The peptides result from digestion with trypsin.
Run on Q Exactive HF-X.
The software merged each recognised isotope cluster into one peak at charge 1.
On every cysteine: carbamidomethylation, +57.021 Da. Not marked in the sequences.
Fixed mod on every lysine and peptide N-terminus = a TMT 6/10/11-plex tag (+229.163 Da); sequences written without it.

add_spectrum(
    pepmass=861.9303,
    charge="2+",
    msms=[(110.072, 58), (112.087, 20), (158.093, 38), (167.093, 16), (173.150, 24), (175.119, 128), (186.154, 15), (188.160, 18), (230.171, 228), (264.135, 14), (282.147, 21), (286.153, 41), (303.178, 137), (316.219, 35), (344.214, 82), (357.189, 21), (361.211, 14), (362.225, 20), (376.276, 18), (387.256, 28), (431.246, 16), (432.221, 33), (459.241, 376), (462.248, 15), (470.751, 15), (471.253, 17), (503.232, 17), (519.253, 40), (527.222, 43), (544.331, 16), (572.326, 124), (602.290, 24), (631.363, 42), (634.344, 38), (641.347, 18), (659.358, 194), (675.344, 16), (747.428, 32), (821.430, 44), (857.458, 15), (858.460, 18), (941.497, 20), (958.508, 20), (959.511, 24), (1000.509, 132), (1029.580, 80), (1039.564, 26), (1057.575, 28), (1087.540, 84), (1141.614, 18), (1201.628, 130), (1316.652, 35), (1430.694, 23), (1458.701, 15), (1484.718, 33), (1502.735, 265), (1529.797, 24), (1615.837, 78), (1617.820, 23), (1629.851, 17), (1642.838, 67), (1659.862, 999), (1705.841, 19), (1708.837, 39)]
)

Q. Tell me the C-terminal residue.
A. The residue is arginine (R).

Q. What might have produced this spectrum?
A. NDLSPTTVM[Oxidation]SEGAR
Probability: 99%

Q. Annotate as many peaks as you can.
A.
112.087 → immonium R-NH3
158.093 → y1-NH3
175.119 → y1
230.171 → cleaved tag
286.153 → y3-NH3
303.178 → y3
316.219 → a1
344.214 → b1
431.246 → a2
432.221 → y4
459.241 → b2
519.253 → y5
544.331 → a3
572.326 → b3
602.290 → y6-CH4SO
631.363 → a4
641.347 → b4-H2O
659.358 → b4
857.458 → b6
958.508 → b7
959.511 → b7 iso1
1000.509 → y10-CH4SO
1029.580 → a8
1039.564 → b8-H2O
1057.575 → b8
1087.540 → y11-CH4SO